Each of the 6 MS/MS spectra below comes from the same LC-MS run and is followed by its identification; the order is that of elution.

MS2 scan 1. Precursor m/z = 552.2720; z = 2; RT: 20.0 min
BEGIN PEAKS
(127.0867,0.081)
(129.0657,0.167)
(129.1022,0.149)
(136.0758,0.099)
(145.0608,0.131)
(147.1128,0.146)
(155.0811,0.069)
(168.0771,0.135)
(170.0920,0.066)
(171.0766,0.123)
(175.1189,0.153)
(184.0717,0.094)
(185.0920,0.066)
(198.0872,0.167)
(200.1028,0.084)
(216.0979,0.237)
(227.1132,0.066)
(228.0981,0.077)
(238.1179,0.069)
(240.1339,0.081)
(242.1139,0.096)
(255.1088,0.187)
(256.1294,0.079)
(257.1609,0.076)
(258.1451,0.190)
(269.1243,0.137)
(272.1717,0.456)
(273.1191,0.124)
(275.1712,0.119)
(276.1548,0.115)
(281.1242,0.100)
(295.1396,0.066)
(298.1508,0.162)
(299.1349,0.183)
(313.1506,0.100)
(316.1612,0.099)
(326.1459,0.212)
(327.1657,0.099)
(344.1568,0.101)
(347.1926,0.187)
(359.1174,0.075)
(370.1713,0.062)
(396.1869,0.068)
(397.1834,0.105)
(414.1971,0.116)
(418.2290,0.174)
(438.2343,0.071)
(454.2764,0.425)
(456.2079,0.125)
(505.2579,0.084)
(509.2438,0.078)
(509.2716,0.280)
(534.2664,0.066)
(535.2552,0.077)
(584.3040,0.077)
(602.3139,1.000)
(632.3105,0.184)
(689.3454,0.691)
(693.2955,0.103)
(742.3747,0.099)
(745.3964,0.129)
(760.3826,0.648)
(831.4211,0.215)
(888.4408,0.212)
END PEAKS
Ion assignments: {"y1+": 147.1128, "y2+": 276.1548, "y3+": 347.1926, "y4+": 418.2290, "y5+": 505.2579, "y6+": 602.3139, "y7+": 689.3454, "y8+": 760.3826, "y9+": 831.4211, "y10+": 888.4408, "b2+": 129.0657, "b3+": 216.0979, "b4+": 273.1191, "b5+": 344.1568, "y1-H2O+": 129.1022, "y2-H2O+": 258.1451, "y6-H2O+": 584.3040, "y8-H2O+": 742.3747, "b3-H2O+": 198.0872, "b4-H2O+": 255.1088, "b5-H2O+": 326.1459, "b6-H2O+": 397.1834, "a5+": 316.1612, "internal GS": 145.0608, "internal SP": 185.0920, "internal GAA": 200.1028, "internal ASP-H2O": 238.1179, "internal ASP": 256.1294, "internal AASP": 327.1657, "internal PSAAE": 456.2079}
Suggested sequence: AGSGAASPSAAEK
Conf.: 0.99

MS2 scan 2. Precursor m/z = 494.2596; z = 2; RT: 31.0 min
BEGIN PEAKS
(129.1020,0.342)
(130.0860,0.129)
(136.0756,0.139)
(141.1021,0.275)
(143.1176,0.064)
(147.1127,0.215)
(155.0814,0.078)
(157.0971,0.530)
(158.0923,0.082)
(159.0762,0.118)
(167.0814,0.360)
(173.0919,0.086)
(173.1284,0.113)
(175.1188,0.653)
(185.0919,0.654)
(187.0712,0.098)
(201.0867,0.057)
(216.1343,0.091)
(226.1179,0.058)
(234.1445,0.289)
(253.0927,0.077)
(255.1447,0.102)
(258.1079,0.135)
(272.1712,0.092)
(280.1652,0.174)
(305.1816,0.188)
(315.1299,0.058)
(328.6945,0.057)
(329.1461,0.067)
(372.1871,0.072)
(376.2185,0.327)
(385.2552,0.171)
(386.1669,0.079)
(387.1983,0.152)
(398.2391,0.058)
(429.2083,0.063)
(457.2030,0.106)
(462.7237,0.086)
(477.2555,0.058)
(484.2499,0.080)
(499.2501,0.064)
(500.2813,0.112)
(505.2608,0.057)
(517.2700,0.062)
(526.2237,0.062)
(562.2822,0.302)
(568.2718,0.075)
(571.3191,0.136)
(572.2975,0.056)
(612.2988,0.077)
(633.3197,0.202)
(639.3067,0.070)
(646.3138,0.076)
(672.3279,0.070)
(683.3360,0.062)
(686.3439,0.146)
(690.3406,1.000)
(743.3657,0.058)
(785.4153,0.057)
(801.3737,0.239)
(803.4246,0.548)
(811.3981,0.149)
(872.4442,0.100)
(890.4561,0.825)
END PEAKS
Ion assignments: {"y1+": 147.1127, "y2+": 234.1445, "y3+": 305.1816, "y4+": 376.2185, "y5+": 505.2608, "y6+": 562.2822, "y7+": 633.3197, "y8+": 690.3406, "y9+": 803.4246, "y10+": 890.4561, "b2+": 185.0919, "b7+": 612.2988, "b8+": 683.3360, "y1-H2O+": 129.1020, "y1-NH3+": 130.0860, "y2-H2O+": 216.1343, "y8-H2O+": 672.3279, "y9-H2O+": 785.4153, "y10-H2O+": 872.4442, "b2-H2O+": 167.0814, "b3-H2O+": 280.1652, "a2+": 157.0971, "internal AS": 159.0762, "internal EA-CO": 173.0919, "internal GE": 187.0712, "internal EA": 201.0867, "internal AGE": 258.1079, "internal GAGE": 315.1299, "internal AGEA": 329.1461}
Suggested sequence: PSLGAGEAASK
Conf.: 0.99

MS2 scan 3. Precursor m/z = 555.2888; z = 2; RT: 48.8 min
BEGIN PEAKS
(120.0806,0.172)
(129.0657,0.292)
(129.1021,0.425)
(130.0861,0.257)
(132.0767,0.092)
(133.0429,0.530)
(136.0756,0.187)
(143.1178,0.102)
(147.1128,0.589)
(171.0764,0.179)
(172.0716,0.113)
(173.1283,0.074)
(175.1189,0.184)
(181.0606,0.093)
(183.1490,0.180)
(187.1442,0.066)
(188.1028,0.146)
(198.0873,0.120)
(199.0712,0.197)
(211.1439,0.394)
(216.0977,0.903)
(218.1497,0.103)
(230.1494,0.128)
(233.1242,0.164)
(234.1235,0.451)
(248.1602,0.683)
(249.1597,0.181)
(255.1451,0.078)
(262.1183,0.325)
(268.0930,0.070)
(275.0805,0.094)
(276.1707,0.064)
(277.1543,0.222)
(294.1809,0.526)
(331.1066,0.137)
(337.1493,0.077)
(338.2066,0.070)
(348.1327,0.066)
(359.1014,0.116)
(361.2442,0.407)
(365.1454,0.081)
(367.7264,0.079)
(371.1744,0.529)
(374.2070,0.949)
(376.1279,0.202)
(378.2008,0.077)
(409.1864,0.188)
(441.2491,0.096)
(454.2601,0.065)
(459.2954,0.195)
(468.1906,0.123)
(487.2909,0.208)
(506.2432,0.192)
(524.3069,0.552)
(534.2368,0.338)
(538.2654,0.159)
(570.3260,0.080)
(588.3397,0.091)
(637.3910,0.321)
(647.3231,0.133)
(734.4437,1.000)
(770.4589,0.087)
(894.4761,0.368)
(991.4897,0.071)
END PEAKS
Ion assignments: {"y1+": 147.1128, "y2+": 248.1602, "y3+": 361.2442, "y4+": 524.3069, "y5+": 637.3910, "y6+": 734.4437, "y6++": 367.7264, "y7+": 894.4761, "b2+": 216.0977, "b3+": 376.1279, "y1-H2O+": 129.1021, "y1-NH3+": 130.0861, "y2-H2O+": 230.1494, "y8-NH3+": 991.4897, "b2-H2O+": 198.0873, "b2-NH3+": 199.0712, "b3-NH3+": 359.1014, "a2+": 188.1028, "a3+": 348.1327, "internal PL-CO": 183.1490, "internal PL": 211.1439, "internal LY-CO": 249.1597, "internal NC[+57.0215]": 275.0805, "internal LY": 277.1543, "internal C[+57.0215]PL": 371.1744, "internal PLY": 374.2070, "internal YIT": 378.2008, "internal PLYI": 487.2909, "internal C[+57.0215]PLY": 534.2368, "internal PLYIT": 588.3397, "C(cam) immonium": 133.0429, "Y immonium": 136.0756}
Suggested sequence: TNC[+57.0215]PLYITK
Conf.: 0.99

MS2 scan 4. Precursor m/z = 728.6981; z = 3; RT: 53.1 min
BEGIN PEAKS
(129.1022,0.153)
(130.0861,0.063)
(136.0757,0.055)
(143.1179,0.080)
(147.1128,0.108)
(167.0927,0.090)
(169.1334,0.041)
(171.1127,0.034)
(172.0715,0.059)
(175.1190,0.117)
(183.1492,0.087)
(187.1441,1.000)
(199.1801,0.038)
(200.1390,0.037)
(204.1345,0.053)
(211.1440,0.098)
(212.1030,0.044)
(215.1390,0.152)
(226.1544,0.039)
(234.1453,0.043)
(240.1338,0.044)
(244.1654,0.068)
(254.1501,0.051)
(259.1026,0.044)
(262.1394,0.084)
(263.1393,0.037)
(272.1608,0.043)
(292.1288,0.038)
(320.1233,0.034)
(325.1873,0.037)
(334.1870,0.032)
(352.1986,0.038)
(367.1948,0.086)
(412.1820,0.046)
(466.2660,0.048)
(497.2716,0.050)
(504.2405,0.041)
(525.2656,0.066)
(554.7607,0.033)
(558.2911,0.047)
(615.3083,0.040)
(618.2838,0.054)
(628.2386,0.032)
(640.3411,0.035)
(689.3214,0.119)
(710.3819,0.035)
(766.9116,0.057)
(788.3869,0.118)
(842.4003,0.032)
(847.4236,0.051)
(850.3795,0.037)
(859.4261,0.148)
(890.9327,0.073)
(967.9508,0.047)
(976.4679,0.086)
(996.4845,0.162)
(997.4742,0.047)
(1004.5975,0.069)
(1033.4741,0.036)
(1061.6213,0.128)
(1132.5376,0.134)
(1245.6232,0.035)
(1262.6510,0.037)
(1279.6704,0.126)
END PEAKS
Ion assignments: {"y1+": 147.1128, "y2+": 262.1394, "y4+": 504.2405, "y5+": 618.2838, "y6+": 689.3214, "y7+": 788.3869, "y8+": 859.4261, "y9+": 996.4845, "y12+": 1279.6704, "y12++": 640.3411, "b2+": 215.1390, "b3+": 272.1608, "y1-H2O+": 129.1022, "y1-NH3+": 130.0861, "y8-NH3+": 842.4003, "y12-NH3+": 1262.6510, "y15-H2O++": 766.9116, "y16-NH3++": 847.4236, "y17-NH3++": 890.9327, "y19-H2O++": 976.4679, "b3-H2O+": 254.1501, "a2+": 187.1441, "a3+": 244.1654, "internal IG-CO": 143.1179, "internal IG": 171.1127}
Suggested sequence: TIGN[+0.9840]SC[+57.0215]GTIGLIHAVANNQDK
Conf.: 0.85
Other contenders: TIGNSC[+57.0215]GTIGLIHAVANNQDK isolated at M+1 (0.15)
A deamidated peptide is hard to tell from a heavier isotope of the unmodified one.

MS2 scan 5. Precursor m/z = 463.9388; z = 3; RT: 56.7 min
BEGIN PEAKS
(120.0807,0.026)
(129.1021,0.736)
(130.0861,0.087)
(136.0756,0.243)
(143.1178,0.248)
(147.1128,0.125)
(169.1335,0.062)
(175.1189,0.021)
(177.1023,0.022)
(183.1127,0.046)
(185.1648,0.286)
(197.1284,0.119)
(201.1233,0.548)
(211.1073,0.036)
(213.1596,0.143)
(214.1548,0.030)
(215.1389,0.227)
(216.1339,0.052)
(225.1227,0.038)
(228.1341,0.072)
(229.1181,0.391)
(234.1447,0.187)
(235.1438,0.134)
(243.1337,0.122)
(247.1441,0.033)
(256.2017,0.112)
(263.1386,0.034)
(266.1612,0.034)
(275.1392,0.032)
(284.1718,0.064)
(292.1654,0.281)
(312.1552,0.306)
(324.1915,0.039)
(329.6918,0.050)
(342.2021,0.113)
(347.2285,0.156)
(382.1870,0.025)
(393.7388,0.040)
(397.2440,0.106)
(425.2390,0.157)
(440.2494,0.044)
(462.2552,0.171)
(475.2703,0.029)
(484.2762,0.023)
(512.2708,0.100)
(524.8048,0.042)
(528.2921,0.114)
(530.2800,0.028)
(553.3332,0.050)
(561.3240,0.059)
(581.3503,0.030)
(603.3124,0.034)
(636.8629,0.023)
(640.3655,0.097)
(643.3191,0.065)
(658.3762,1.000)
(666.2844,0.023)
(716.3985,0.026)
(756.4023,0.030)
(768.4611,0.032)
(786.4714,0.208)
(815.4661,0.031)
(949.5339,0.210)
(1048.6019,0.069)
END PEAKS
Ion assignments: {"y1+": 147.1128, "y2+": 234.1447, "y3+": 347.2285, "y4+": 462.2552, "y5+": 561.3240, "y6+": 658.3762, "y6++": 329.6918, "y7+": 786.4714, "y7++": 393.7388, "y8+": 949.5339, "y8++": 475.2703, "y9+": 1048.6019, "y9++": 524.8048, "y10++": 581.3503, "b2+": 229.1181, "b3+": 342.2021, "y1-H2O+": 129.1021, "y1-NH3+": 130.0861, "y2-H2O+": 216.1339, "y6-H2O+": 640.3655, "y7-H2O+": 768.4611, "y11-H2O++": 636.8629, "b2-H2O+": 211.1073, "b3-H2O+": 324.1915, "a2+": 201.1233, "internal PV-CO": 169.1335, "internal IV-CO": 185.1648, "internal PV": 197.1284, "internal IV": 213.1596, "internal Q[+0.9840]I-CO": 215.1389, "internal VY-CO": 235.1438, "internal Q[+0.9840]I": 243.1337, "internal VY": 263.1386, "internal YK": 292.1654, "internal PVD": 312.1552, "internal PVDL": 425.2390, "internal KPVD": 440.2494, "internal PVDLS": 512.2708, "Y immonium": 136.0756}
Suggested sequence: VQ[+0.9840]IVYKPVDLSK
Conf.: 0.99

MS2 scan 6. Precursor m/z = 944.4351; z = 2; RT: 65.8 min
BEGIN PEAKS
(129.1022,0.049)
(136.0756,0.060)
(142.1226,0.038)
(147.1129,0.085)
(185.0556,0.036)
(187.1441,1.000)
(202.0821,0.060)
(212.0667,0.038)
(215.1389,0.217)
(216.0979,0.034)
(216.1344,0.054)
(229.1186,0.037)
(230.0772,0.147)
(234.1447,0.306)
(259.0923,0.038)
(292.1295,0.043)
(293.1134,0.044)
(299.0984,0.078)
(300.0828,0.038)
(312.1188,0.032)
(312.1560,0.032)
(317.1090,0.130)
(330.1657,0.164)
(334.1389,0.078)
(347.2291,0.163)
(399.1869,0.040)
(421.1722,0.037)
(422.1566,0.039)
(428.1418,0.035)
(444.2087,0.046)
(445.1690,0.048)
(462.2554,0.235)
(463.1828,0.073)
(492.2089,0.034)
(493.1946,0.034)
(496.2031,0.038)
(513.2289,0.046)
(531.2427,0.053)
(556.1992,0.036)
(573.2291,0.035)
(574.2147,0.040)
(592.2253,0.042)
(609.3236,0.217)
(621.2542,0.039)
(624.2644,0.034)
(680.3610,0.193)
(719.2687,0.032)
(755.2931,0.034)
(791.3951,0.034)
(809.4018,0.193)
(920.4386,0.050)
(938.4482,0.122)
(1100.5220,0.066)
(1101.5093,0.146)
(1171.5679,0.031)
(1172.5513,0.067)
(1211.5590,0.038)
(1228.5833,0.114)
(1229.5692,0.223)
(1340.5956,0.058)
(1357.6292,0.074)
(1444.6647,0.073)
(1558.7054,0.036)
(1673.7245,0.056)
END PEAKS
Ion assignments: {"y1+": 147.1129, "y2+": 234.1447, "y3+": 347.2291, "y4+": 462.2554, "y5+": 609.3236, "y6+": 680.3610, "y7+": 809.4018, "y8+": 938.4482, "y9+": 1101.5093, "y10+": 1172.5513, "y11+": 1229.5692, "y12+": 1357.6292, "y13+": 1444.6647, "y14+": 1558.7054, "y15+": 1673.7245, "b2+": 215.1389, "b3+": 330.1657, "b4+": 444.2087, "b5+": 531.2427, "y1-H2O+": 129.1022, "y2-H2O+": 216.1344, "y7-H2O+": 791.3951, "y8-H2O+": 920.4386, "y11-H2O+": 1211.5590, "y12-NH3+": 1340.5956, "b3-H2O+": 312.1560, "b5-H2O+": 513.2289, "a2+": 187.1441, "internal NS": 202.0821, "internal SQ": 216.0979, "internal ID": 229.1186, "internal DN": 230.0772, "internal Q[+0.9840]E": 259.0923, "internal GAY": 292.1295, "internal YQ[+0.9840]": 293.1134, "internal DNS-H2O": 299.0984, "internal DNS": 317.1090, "internal AFD": 334.1389, "internal GAYQ[+0.9840]": 421.1722, "internal YQ[+0.9840]E": 422.1566, "internal DNSQ": 445.1690, "internal EAFD": 463.1828, "internal AYQ[+0.9840]E": 493.1946, "Y immonium": 136.0756}
Suggested sequence: TIDNSQGAYQ[+0.9840]EAFDISK
Conf.: 0.99

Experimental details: organism=Homo sapiens. The sample: clinical group: histologically normal; time: fetal; material: brain; extract: basic reversed-phase peptide fractionation; method: basic reversed-phase fractionation, LTQ Orbitrap Elite; fraction: 18. MS2 fragmentation method: HCD.